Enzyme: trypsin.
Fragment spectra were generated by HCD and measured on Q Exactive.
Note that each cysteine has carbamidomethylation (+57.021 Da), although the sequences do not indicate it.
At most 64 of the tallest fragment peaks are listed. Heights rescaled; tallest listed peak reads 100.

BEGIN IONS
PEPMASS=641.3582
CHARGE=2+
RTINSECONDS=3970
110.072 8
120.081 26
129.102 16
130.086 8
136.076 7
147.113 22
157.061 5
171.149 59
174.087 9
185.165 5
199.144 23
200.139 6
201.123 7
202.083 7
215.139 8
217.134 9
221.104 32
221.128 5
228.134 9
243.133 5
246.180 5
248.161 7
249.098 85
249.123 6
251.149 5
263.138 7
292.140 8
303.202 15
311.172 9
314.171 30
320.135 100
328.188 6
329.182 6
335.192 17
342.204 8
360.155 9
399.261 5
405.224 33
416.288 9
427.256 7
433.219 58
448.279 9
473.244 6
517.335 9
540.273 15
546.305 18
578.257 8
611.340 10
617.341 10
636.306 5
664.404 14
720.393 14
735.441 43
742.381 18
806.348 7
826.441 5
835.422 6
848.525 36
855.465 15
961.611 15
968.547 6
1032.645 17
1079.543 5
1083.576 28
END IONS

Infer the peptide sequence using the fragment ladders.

The precursor at m/z 641.3582, charge 2+, has a neutral mass of 1280.702 Da.

For the y series, read from the C-terminus and start from water plus a proton (19.018):
y1 147.113: +128.095 = K
y2 248.161: +101.048 = T
y3 335.192: +87.031 = S
y4 448.279: +113.087 = L/I
y5 611.340: +163.061 = Y
y6 742.381: +131.041 = M
y7 855.465: +113.084 = L/I
y8 968.547: +113.082 = L/I
y9 1083.576: +115.029 = D
Intact peptide (MH+) less the final y ion: 198.13 = possibly V + V

Here is the b series, read from the N-terminus and starting from a proton (1.007):
b2 199.144: +198.137 = possibly V + V
b3 314.171: +115.027 = D
b4 427.256: +113.085 = L/I

Putting the steps together: <gap 198.137>DLLMYLSTK. This is not a full sequence. L = Leu or Ile.

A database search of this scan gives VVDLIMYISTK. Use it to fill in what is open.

Gap 198.137 -> VV (198.137)
Total: 1280.705 Da calculated, 1280.702 Da from the precursor.

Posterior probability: 0.99
Interpreted peaks:
y1-H2O: 129.102
y1-NH3: 130.086
imm. Y: 136.076
y1: 147.113
a2: 171.149
b2: 199.144
y2: 248.161
b3: 314.171
internal-VDL: 328.188
y3: 335.192
internal-DLI: 342.204
a4: 399.261
b4: 427.256
y4: 448.279
internal-DLIM: 473.244
y5: 611.340
y6: 742.381
y7: 855.465
y8: 968.547
y9: 1083.576